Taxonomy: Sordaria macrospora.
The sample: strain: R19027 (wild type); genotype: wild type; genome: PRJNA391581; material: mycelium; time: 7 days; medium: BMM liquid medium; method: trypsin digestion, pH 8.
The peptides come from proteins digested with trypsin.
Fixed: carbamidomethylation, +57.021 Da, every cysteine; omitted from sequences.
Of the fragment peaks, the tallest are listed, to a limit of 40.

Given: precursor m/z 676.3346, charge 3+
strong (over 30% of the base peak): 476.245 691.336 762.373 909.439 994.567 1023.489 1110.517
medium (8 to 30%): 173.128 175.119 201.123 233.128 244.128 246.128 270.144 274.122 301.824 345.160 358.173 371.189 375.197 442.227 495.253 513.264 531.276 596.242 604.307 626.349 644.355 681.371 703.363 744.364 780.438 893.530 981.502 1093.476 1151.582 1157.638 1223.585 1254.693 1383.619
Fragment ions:
* 175.119 = y(1) +R
* 375.197 = y(3) +AE
* 476.245 = y(4) +T
* 604.307 = y(5) +Q
* 691.336 = y(6) +S
* 762.373 = y(7) +A
* 909.439 = y(8) +F
* 1023.489 = y(9) +N
* 1110.517 = y(10) +S
* 1383.619 = y(12) +CL
* 531.276 = b(6)
* 644.355 = b(7) +L
* 358.173 = y(3)-NH3
* 744.364 = y(7)-H2O
* 270.144 = b(3)-H2O
* 371.189 = b(4)-H2O
* 442.227 = b(5)-H2O
* 513.264 = b(6)-H2O
* 626.349 = b(7)-H2O
* 173.128 = int SL-CO
* 201.123 = int SL
* 244.128 = int TAA
* 246.128 = int LC-CO
* 274.122 = int LC
* 345.160 = int ALC
Ranked matches:
  SSLTAALCLSNFASQTAER: high, 99%
PTMs: only the fixed ones
Molecular formula: C84H139N25O31S
Precursor error: +1.5 ppm
Backbone bonds with an ion: 11 of 18
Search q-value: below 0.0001
Source protein: Actin-related protein 2/3 complex subunit 4 (SMACR_06801, A0A8S8ZJX5)
Taxon: Sordaria macrospora
Order taken from the database: S1-A6, C8-L9, A17-E18